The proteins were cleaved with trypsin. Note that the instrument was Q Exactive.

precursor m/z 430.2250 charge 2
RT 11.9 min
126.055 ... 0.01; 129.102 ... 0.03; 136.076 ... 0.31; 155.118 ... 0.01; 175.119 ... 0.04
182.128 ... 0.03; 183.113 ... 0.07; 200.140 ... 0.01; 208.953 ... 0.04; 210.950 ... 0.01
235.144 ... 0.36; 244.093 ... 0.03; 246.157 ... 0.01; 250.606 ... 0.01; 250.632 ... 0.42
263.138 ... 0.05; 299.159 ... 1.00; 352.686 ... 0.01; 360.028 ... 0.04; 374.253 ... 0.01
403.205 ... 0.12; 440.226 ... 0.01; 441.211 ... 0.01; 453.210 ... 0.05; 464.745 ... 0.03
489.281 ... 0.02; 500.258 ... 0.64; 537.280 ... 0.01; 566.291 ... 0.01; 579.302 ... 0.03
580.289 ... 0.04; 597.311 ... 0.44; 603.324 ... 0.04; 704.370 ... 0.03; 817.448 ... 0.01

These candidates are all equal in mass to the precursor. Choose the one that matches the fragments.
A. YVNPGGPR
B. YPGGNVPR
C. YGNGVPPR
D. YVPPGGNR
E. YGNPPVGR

Choice D (YVPPGGNR). Matched fragment ions of the b and y series: 4 for A, 1 for B, 1 for C, 7 for D and 1 for E.

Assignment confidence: 0.95
Peaks accounted for: 136.08 [Imm-Y] | 175.12 [y(1)] | 235.14 [a(2)] | 250.63 [y(5)^2] | 263.14 [b(2)] | 299.16 [y(6)^2] | 403.21 [y(4)] | 500.26 [y(5)] | 580.29 [y(6)-17] | 597.31 [y(6)]